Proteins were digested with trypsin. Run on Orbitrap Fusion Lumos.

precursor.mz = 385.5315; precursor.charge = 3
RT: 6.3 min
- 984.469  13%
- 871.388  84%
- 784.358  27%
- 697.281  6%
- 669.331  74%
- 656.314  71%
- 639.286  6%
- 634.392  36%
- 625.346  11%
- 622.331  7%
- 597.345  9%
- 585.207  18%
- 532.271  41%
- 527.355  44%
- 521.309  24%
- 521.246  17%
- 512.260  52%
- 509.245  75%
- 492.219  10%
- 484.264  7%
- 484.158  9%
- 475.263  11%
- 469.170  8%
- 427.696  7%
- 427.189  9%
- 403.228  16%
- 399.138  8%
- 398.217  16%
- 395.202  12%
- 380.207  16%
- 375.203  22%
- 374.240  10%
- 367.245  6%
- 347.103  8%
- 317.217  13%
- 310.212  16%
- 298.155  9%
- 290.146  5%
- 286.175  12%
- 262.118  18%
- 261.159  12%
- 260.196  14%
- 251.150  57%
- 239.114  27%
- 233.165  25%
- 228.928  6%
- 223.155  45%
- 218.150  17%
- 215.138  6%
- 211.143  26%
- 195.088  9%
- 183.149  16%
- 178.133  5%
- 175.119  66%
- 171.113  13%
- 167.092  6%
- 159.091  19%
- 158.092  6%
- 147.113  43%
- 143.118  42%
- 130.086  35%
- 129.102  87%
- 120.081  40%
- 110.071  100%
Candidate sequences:
#1 LGLSDHEIDR (confident, 99%)
Mass error: -0.1 ppm; Cleavages seen: 9 of 9; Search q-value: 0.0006
Fragment ions:
- 110.071: Imm-H
- 143.118: a2
- 158.092: y1-NH3
- 171.113: b2
- 175.119: y1
- 290.146: y2
- 403.228: y3
- 427.189: y7-H2O++
- 469.170: internal SDHE
- 521.246: y9++
- 532.271: y4
- 669.331: y5
- 784.358: y6
- 871.388: y7
- 984.469: y8